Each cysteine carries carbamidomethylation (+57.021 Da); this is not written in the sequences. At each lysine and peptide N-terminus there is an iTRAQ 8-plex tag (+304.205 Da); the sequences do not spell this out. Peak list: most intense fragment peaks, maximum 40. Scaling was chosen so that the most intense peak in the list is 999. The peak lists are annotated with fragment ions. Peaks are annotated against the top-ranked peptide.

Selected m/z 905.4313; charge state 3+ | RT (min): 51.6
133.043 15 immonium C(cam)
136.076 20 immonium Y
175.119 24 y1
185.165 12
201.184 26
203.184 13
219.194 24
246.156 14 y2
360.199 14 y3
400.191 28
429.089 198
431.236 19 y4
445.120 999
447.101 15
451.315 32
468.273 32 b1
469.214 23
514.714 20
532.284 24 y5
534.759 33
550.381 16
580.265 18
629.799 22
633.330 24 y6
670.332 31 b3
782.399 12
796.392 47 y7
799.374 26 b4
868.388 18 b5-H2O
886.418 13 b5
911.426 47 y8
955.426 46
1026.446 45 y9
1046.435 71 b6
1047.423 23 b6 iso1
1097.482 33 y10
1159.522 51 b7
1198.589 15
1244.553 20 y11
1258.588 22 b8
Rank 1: YSDESCLVVLFADDYTTANAR
Confidence: very high, 99%
PTMs: only the fixed ones | Calculated monoisotopic mass: 2713.2848 Da | Mass error: -4.7 ppm | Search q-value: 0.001 | Residues the ladder does not order: S2-D3, V9-L10

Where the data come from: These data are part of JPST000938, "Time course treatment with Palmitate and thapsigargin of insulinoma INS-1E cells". The origin of the sample is Rattus rattus. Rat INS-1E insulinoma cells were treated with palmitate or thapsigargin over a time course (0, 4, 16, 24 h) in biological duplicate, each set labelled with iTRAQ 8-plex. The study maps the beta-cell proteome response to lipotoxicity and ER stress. Conditions of this sample: material: INS-1E insulinoma cells; strain: INS-1E. Protease for the digest: trypsin. Which instrument and fragmentation? LTQ Orbitrap Velos and HCD.